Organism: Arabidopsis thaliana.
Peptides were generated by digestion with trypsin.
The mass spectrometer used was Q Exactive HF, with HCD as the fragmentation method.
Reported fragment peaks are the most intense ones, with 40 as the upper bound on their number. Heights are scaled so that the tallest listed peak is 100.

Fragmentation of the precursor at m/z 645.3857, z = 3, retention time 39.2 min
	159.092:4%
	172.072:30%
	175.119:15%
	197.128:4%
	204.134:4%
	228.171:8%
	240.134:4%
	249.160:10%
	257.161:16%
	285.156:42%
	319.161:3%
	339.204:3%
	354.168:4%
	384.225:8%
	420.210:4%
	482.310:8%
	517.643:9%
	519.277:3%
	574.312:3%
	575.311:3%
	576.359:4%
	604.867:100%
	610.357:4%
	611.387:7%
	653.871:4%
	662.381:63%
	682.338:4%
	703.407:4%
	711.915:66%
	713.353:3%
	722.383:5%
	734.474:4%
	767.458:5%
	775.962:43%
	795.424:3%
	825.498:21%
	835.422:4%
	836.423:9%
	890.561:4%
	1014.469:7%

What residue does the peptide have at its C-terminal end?
Arginine, written R.

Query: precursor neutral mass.
Taking the proton mass 1.00728 off the m/z and then multiplying by 3 gives 1933.135 Da.

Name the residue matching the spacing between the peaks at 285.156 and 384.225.
The distance between the peaks is 99.069, which fits the residue mass of valine (V), 99.068.

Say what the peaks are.
175.119: y1, 482.310: y4, 576.359: y10^2+, 604.867: y11^2+, 662.381: y12^2+, 711.915: y13^2+, 775.962: y14^2+, 825.498: y15^2+, 172.072: b2, 285.156: b3, 384.225: b4, 611.387: b6, 734.474: y6-NH3, 890.561: y8-NH3, 653.871: y12-NH3^2+, 703.407: y13-NH3^2+, 257.161: a3, 228.171: VK internal

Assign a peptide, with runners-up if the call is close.
GNIVKVN[Deamidated]GPFGVIRPPLR
ID confidence: 99%
Other possibilities: nothing close

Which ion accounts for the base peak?
The ion observed at m/z 604.867 is y11^2+. It represents the last 11 residues (GPFGVIRPPLR), charge 2+.